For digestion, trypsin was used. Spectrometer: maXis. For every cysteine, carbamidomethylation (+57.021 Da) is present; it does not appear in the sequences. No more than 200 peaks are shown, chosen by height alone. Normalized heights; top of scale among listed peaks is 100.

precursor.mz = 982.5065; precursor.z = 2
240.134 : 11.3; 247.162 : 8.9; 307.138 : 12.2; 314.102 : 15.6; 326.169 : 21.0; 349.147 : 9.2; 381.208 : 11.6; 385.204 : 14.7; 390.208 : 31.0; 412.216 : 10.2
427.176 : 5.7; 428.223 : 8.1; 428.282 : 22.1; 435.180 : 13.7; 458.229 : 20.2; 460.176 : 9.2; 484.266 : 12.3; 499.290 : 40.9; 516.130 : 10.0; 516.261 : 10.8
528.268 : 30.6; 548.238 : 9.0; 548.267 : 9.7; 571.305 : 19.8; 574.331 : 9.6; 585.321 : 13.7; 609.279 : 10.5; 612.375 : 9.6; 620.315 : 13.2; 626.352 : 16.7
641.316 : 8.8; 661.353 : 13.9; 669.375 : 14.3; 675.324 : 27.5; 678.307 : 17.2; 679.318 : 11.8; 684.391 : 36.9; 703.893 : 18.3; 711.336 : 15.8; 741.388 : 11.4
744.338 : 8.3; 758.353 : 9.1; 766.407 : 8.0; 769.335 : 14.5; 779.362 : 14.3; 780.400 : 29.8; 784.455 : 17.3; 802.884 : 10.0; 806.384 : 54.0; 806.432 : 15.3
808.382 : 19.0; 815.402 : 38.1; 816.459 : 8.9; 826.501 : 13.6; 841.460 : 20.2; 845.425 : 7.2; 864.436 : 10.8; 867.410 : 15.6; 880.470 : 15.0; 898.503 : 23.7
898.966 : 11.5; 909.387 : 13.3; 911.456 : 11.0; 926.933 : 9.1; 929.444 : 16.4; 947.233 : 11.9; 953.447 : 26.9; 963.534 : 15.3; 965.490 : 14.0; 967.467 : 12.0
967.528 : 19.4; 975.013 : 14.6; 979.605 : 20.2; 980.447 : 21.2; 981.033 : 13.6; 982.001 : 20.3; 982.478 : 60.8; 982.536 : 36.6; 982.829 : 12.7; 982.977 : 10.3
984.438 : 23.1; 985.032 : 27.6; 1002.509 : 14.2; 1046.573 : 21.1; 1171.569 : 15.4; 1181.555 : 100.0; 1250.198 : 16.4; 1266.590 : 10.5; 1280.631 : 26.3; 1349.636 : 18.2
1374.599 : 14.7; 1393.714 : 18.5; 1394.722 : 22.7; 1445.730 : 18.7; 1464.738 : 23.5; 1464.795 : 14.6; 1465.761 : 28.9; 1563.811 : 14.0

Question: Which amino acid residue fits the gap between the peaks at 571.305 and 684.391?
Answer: The residue mass of leucine or isoleucine (L/I) is 113.084, which matches the gap of 113.086.

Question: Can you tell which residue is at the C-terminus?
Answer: R, arginine.

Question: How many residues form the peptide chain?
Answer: 18 amino acid residues.

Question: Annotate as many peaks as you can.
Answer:
- 390.208: y3
- 620.315: y5
- 806.384: y7
- 953.447: y8
- 1181.555: y10
- 1280.631: y11
- 1393.714: y12
- 1464.738: y13
- 1563.811: y14
- 571.305: b6
- 684.391: b7
- 880.470: b9-H2O
- 1394.722: y12 iso1

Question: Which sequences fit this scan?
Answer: ISEAVALVDLFGEMVQSR (almost certain)

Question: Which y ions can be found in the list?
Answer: y3, y5, y7, y8, y10, y11, y12, y13 and y14.